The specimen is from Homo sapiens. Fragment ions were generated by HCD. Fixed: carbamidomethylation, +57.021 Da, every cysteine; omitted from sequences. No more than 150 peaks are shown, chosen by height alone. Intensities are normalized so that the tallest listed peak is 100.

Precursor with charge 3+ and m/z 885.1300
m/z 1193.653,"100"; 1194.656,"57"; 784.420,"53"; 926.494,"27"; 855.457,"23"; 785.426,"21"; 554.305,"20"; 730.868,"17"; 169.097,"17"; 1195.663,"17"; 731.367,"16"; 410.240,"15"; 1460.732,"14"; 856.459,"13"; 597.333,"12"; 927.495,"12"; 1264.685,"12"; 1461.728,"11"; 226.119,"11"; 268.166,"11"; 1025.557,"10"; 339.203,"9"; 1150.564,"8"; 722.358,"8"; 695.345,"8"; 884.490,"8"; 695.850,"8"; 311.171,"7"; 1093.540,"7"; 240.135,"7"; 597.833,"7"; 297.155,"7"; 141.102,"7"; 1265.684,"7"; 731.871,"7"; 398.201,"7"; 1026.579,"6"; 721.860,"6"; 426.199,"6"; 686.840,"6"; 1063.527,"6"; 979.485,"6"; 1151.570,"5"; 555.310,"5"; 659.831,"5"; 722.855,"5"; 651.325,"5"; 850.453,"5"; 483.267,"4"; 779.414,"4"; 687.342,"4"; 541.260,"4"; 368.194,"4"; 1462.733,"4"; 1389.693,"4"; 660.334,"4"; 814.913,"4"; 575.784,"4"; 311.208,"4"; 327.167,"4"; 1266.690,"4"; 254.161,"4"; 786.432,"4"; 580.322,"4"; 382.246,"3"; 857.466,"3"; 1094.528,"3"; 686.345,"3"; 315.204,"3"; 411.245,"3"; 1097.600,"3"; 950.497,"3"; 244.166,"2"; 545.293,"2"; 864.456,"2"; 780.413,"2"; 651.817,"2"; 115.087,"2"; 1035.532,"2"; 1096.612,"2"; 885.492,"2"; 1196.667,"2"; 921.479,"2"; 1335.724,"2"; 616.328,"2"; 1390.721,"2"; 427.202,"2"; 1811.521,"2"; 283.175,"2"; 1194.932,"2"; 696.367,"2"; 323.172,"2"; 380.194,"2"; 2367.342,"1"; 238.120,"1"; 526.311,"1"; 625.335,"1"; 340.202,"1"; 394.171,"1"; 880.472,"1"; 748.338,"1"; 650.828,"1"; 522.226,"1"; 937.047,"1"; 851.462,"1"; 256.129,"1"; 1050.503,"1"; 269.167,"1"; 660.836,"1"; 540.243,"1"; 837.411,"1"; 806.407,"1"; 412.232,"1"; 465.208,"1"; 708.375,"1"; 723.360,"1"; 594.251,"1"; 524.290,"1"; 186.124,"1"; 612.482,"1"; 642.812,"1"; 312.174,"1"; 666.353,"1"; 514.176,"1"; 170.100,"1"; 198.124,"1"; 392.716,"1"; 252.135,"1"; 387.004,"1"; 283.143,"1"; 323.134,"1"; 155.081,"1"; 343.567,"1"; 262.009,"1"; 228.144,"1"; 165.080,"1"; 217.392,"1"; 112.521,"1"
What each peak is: 244.17 y2, 315.20 y3, 545.29 y5, 616.33 y6, 784.42 y8, 392.72 y8++, 855.46 y9, 926.49 y10, 1025.56 y11, 1096.61 y12, 1193.65 y13, 597.33 y13++, 1264.69 y14, 1335.72 y15, 254.16 b2, 412.23 b4, 483.27 b5, 554.31 b6, 779.41 b8, 850.45 b9, 979.49 b10, 1093.54 b11, 1150.56 b12, 575.78 b12++, 659.83 b14++, 1389.69 b15, 695.35 b15++, 1460.73 b16, 730.87 b16++, 814.91 b18++, 864.46 b19++, 650.83 b14-H2O++, 651.33 b14-NH3++, 686.35 b15-H2O++, 686.84 b15-NH3++, 721.86 b16-H2O++, 722.36 b16-NH3++, 806.41 b18-NH3++, 526.31 a6, 141.10 internal AP-CO, 155.08 internal GP, 169.10 internal AP, 198.12 internal PQ-CO, 226.12 internal PQ, 238.12 internal PSA-H2O, 240.14 internal AAP, 256.13 internal PSA, 268.17 internal PAV, 297.16 internal APQ, 311.17 internal AAAP, 327.17 internal PSAA, 339.20 internal APAV, 368.19 internal AAPQ, 398.20 internal PSAAA, 410.24 internal PAVAA, 426.20 internal PQAE, 540.24 internal PQAEN, 541.26 internal PAATEA, 170.10 internal AP isotope, 269.17 internal PAV isotope, 312.17 internal AAAP isotope, 411.25 internal PAVAA isotope, 427.20 internal PQAE isotope, 555.31 b6 isotope, 597.83 y13++ isotope, 660.33 b14++ isotope, 660.84 b14++ 2nd isotope, 687.34 b15-NH3++ isotope, 695.85 b15++ isotope, 722.86 b16-NH3++ isotope, 723.36 b16-NH3++ 2nd isotope, 731.37 b16++ isotope, 731.87 b16++ 2nd isotope, 780.41 b8 isotope, 785.43 y8 isotope, 786.43 y8 2nd isotope, 851.46 b9 isotope, 856.46 y9 isotope, 857.47 y9 2nd isotope, 927.50 y10 isotope, 1151.57 b12 isotope, 1194.66 y13 isotope, 1195.66 y13 2nd isotope, 1196.67 y13 3rd isotope, 1265.68 y14 isotope, 1266.69 y14 2nd isotope, 1461.73 b16 isotope, 1462.73 b16 2nd isotope
Candidate peptides:
1. RPSAAAPQAENGPAAAPAVAAPAATEAPK (0.99)
Chemical formula: C114H185N35O38; Calculated mass: 2652.3620 Da; Precursor mass error: +2.3 ppm; Cleavages seen: 21 of 28; Taxon: Homo sapiens; Observed mass: 2652.368 Da; Stretches of unproven order: R1-P2, S3-A4, P7-Q8, P13-A14, P22-A23, T25-E26, P28-K29